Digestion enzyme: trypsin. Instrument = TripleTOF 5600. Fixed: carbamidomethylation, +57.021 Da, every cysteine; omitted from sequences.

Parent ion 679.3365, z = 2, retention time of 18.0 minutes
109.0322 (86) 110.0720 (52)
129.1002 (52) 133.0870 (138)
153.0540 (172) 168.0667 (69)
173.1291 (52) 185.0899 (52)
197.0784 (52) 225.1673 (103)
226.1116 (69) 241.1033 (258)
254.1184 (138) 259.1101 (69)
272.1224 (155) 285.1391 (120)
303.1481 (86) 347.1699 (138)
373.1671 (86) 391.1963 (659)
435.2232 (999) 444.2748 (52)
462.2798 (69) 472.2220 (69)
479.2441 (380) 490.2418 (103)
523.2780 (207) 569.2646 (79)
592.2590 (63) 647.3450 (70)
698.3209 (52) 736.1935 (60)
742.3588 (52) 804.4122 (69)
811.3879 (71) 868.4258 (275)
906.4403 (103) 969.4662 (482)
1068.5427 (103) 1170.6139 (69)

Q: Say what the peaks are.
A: {"569.26": "y4", "698.32": "y5", "811.39": "y6", "868.43": "y7", "969.47": "y8", "1068.54": "y9", "490.24": "b5", "129.10": "y1-H2O", "272.12": "b3-H2O"}

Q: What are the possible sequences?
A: STTVTGLEM(ox)FQK - 99%

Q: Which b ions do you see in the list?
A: b5.